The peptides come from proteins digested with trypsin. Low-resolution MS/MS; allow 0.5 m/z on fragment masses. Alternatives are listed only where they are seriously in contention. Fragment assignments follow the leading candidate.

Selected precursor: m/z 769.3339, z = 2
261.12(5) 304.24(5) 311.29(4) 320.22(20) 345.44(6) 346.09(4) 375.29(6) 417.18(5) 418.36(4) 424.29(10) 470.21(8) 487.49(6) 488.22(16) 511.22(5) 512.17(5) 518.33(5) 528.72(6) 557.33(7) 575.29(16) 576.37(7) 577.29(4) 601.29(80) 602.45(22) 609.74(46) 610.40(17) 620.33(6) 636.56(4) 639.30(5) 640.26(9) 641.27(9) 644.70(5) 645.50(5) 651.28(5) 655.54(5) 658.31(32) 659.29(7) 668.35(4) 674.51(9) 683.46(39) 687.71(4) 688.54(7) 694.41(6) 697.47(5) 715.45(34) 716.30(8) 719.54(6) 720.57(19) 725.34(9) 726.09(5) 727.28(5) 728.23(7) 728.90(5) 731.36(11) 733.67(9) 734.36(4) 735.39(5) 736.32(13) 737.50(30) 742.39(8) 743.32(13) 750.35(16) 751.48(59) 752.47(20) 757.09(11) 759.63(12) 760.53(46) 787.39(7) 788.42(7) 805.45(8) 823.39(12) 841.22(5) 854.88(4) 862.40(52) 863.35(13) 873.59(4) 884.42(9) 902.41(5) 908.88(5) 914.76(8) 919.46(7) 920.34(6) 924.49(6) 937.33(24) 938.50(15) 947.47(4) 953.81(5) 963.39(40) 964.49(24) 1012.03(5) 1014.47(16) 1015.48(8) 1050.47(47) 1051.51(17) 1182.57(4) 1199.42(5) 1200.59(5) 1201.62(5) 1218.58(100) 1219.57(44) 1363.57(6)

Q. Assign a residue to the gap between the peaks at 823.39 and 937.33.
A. It works out to 113.94, which fits asparagine (N) (residue mass 114.04).

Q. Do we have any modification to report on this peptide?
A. Affirmative: oxidation on M3.

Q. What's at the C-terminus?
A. Arginine, i.e. R.

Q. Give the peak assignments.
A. y2 304.24 | y3 375.29 | y5 601.29 | y6 715.45 | y7 862.40 | y8 963.39 | y9 1050.47 | y11 1218.58 | y11 2+ 609.74 | y12 2+ 683.46 | b3 320.22 | b4 417.18 | b5 488.22 | b6 575.29 | b8 823.39 | b9 937.33 | b13 1363.57 | y12-H2O 2+ 674.51 | b5-H2O 470.21 | b6-H2O 557.33 | b7-H2O 658.31 | b9-H2O 919.46 | precursor-H2O 2+ 760.53 | b6 13C 576.37 | y5 13C 602.45 | b7-H2O 13C 659.29 | y6 13C 716.30 | y7 13C 863.35 | b9 13C 938.50 | y8 13C 964.49 | y9 13C 1051.51 | y11 13C 1219.57

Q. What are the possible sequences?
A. {"GDM(ox)PASTFNPEAER": "99%"}

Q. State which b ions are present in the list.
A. b3, b4, b5, b6, b8, b9 and b13.

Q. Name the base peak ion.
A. The ion observed at m/z 1218.58 is y11. It represents the last 11 residues (PASTFNPEAER), charge 1+.

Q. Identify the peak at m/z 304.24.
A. It is y2 at m/z 304.24: the last 2 residues (ER), charge 1+.

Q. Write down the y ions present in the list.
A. y2, y3, y5, y6, y7, y8, y9, y11 and y12.